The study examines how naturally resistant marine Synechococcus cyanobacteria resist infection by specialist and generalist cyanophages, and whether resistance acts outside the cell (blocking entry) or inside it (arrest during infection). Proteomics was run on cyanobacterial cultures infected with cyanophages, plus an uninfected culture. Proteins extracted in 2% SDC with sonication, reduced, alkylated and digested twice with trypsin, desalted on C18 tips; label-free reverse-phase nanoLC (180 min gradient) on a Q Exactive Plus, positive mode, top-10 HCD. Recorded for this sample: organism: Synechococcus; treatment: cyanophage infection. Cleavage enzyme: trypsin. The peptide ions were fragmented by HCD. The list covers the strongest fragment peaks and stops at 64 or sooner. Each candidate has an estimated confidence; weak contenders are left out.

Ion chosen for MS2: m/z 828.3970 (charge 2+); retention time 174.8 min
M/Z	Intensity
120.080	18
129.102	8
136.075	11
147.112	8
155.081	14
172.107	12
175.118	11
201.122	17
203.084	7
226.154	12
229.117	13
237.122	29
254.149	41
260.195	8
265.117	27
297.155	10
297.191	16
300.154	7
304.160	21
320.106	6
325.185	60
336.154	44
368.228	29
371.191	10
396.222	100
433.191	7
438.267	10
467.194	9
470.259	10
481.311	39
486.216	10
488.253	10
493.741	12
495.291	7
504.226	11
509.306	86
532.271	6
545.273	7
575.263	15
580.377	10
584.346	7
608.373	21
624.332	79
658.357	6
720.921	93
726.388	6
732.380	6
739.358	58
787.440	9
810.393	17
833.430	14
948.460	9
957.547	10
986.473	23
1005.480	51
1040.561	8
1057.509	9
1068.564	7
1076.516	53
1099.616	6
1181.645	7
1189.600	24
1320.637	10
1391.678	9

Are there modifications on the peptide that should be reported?
Negative.

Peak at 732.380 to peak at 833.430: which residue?
Delta = 101.050; match: threonine (T) (residue mass 101.048).

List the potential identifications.
TYAMLAGDTSILDER - 0.99

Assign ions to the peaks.
immonium Y = 136.075, y_1 = 175.118, a_2 = 237.122, b_2 = 265.117, y_2 = 304.160, b_3 = 336.154, b_4 = 467.194, y_4 = 532.271, y_6 = 732.380, y_7 = 833.430, y_8 = 948.460, y_9 = 1005.480, y_10 = 1076.516, y_11 = 1189.600, y_12 = 1320.637, y_13 = 1391.678

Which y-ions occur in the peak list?
y1, y2, y4, y6, y7, y8, y9, y10, y11, y12 and y13.